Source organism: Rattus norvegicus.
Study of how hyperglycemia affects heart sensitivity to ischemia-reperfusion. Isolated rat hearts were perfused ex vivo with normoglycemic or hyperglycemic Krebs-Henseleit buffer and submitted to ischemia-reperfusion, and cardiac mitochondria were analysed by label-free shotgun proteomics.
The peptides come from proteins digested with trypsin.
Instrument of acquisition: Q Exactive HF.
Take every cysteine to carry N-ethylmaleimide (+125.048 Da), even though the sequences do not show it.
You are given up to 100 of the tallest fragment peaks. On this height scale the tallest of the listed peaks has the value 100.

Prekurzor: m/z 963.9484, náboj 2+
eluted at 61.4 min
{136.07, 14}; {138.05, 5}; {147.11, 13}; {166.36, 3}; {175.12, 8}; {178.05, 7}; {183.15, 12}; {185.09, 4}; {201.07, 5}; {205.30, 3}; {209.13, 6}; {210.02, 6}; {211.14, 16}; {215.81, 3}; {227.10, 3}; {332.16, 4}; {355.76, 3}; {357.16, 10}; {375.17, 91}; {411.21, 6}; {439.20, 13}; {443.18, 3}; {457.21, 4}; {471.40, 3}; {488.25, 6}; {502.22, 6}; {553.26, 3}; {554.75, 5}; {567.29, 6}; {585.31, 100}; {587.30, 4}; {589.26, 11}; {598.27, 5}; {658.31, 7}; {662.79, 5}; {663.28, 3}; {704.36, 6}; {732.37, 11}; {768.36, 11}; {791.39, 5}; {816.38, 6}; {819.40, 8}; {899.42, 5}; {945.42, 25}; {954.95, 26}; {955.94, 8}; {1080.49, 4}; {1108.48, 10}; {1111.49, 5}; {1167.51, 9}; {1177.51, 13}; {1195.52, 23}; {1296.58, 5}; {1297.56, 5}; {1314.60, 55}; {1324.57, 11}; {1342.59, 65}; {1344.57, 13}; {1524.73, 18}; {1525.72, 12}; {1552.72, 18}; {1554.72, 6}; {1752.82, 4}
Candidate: ETDRGVSAEYSFPLCK 0.99
Mods: only the fixed ones; Molecular formula: C84H127N21O29S; Theoretical neutral mass: 1925.8829 Da; Matched intensity: 80%; Backbone bonds with an ion: 12 of 15; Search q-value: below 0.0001; Species: Rattus norvegicus; Observed mass: 1925.882 Da; Residues whose order the peaks leave open: T2-D3, G5-V6, S7-A8
Labelled peaks: y4 = 585.31, y2 = 375.17, b12 = 1342.59, a12 = 1314.60, parent-H2O 2+ = 954.95, b9 = 945.42, b11 = 1195.52, a14 = 1524.73, b14 = 1552.72, int. PL = 211.14, imm. Y = 136.07, y1 = 147.11, b11-H2O = 1177.51, int. PLC = 439.20, int. PL-CO = 183.15, b12-H2O = 1324.57, y5 = 732.37, b11-H2O 2+ = 589.26, b14-NH3 2+ = 768.36, y2-H2O = 357.16, b10 = 1108.48, y6 = 819.40, b6 = 658.31, y3 = 488.25, b4 = 502.22, b8 = 816.38, b10 2+ = 554.75, y13 2+ = 791.39, b11 2+ = 598.27, b12-H2O 2+ = 662.79, y15 2+ = 899.42, a10 = 1080.49, int. SFP = 332.16, b12-NH3 2+ = 663.28